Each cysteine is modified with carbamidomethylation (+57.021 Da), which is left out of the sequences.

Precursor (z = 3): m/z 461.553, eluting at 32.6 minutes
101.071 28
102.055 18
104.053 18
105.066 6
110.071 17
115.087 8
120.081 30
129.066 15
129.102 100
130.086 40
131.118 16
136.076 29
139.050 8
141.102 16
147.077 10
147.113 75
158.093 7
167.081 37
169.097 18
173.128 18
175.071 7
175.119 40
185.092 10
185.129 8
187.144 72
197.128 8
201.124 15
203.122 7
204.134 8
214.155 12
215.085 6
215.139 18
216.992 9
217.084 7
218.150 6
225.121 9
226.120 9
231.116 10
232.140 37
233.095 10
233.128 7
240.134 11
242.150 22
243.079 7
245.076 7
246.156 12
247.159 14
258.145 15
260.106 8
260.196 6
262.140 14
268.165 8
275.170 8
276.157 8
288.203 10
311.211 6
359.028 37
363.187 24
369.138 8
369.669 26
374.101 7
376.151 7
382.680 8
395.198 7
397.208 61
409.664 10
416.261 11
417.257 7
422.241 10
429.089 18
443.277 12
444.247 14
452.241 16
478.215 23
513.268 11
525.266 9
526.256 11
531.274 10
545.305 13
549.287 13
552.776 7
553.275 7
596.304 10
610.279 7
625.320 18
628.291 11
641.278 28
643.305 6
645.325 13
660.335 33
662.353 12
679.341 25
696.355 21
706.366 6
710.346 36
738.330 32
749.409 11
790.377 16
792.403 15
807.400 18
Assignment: KSIDSNPYDTDK (prob. 0.99)
Theoretical neutral mass: 1381.6361 Da
Intensity explained: 27%
Bond coverage: 8 of 11
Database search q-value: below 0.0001
Protein match: Vesicle-fusing ATPase (NSF, P46459)
Position in protein: 105-116
Protein's organism: Homo sapiens
Residues the ladder does not order: K1-D4
Identified fragments: 147.11 = y1, 262.14 = y2, 363.19 = y3, 478.22 = y4, 641.28 = y5, 738.33 = y6, 369.67 = y6(2+), 444.25 = b4, 531.27 = b5, 645.33 = b6, 129.10 = y1-18, 130.09 = y1-17, 311.21 = b3-18, 513.27 = b5-18, 628.29 = b6-17, 376.15 = int. PYD, 136.08 = Y immonium

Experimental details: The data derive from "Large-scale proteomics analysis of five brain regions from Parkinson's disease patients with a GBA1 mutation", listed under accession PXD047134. Material from Homo sapiens was analysed. Sample details: material: brain tissue; clinical group: idiopathic Parkinson's disease. enzyme=trypsin. Fragmentation: HCD; instrument: Q Exactive HF.